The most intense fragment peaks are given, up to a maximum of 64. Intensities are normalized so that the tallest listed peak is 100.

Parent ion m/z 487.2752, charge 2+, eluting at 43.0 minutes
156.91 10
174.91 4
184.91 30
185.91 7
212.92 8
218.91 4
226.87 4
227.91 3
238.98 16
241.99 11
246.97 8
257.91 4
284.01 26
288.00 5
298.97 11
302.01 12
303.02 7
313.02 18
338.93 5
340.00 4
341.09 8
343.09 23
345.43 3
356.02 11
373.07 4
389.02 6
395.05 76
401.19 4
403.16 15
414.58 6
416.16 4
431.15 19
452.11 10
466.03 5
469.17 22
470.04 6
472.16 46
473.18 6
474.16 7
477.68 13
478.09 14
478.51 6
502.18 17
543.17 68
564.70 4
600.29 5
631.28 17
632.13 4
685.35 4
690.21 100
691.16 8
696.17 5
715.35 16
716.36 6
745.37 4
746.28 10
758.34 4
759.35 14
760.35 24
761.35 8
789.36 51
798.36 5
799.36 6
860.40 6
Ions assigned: 156.91 is y1-H2O+ or a2+, 174.91 is y1+, 184.91 is b2+, 284.01 is b3+, 343.09 is y3+, 395.05 is y7++, 403.16 is a4+, 431.15 is b4+, 472.16 is y4+, 473.18 is y4+ 13C, 474.16 is a5+, 478.09 is p-H2O++, 502.18 is b5+, 543.17 is y5+, 631.28 is b6+, 632.13 is b6+ 13C, 690.21 is y6+, 691.16 is y6+ 13C, 789.36 is y7+, 799.36 is b8+, 860.40 is y8+
Leading candidate: LAVFAEPAR 99%
Formula: C45H72N12O12; Monoisotopic mass: 972.5393 Da; Intensity explained: 62%; Order taken from the database: P7-A8

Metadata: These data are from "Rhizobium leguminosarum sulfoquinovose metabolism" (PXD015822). The biological material was derived from Rhizobium cf. leguminosarum. Recorded for this sample: material: whole cell lysate; treatment: sulfoquinovose. Proteins were subjected to digestion with trypsin. MS instrument: LTQ Orbitrap Elite | fragmentation: CID. Fragment tolerance: 0.5 m/z.